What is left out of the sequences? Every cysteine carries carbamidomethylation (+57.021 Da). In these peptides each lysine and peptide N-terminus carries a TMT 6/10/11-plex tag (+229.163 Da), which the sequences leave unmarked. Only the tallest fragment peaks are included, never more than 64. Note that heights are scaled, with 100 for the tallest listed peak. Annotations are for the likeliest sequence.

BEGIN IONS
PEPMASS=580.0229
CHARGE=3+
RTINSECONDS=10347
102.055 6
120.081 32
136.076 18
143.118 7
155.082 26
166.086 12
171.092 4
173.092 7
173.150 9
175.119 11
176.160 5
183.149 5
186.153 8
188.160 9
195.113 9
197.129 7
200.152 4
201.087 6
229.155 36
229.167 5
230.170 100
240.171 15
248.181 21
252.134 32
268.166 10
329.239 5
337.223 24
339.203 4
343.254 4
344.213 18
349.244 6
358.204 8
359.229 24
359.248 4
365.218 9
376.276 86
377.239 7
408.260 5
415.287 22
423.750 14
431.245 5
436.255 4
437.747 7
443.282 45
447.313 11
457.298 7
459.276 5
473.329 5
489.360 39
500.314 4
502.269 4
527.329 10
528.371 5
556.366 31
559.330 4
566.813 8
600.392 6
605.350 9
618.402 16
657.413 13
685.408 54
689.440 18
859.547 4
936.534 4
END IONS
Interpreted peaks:
376.276	y(1) +K
489.360	y(2) +I
618.402	y(3) +E
689.440	y(4) +A
859.547	y(6) +GI
527.329	y(8)++ +PP
344.213	b(2) +GG
443.282	b(3) +V
556.366	b(4) +L
685.408	b(5) +E
936.534	b(8) +PPG
359.248	y(1)-NH3
600.392	y(3)-H2O
415.287	a(3)
528.371	a(4)
657.413	a(5)
252.134	internal PPG
268.166	internal PGI
339.203	internal PGIA
365.218	internal PPGI
436.255	internal PPGIA
102.055	imm. E
230.170	tag ion
Suggested sequence: GGVLEPPGIAEIK (secure)
Modified residues: only the fixed ones | Elemental formula: C74[13C]8H138N16[15N]2O22 | Monoisotopic mass: 1737.0442 Da | Explained intensity: 56% | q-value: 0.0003 | Observed mass: 1737.047 Da

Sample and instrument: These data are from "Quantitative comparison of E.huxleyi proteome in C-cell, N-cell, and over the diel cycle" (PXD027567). In terms of species, the sample is from Emiliania huxleyi. Enzyme: trypsin. Fragmentation was carried out by HCD, with Q Exactive HF as the instrument.